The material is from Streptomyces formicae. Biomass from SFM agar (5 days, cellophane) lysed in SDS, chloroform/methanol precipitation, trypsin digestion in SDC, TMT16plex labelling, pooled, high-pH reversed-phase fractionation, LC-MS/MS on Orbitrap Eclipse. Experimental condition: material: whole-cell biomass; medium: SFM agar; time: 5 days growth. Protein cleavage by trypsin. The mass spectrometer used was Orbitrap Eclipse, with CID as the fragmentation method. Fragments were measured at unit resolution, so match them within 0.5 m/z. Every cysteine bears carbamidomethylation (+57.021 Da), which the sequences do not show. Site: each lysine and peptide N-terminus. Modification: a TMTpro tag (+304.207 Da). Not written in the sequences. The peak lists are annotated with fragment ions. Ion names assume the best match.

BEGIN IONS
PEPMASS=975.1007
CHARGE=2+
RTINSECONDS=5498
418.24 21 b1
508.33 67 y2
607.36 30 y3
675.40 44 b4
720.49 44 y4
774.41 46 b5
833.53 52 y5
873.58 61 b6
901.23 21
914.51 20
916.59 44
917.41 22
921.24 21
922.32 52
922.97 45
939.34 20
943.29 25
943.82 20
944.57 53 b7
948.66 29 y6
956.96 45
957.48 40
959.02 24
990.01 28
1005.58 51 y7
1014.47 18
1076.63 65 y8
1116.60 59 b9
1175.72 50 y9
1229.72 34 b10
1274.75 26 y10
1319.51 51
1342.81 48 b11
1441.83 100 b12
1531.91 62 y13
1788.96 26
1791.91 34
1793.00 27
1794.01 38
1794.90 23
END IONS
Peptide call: IGAEVVAGDILVGK
Confidence: 99%
Chemical formula: C76[13C]14H155N17[15N]4O25 | Precursor mass error: +0.7 ppm | Explained intensity: 59% | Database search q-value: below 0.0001 | Observed mass: 1948.187 Da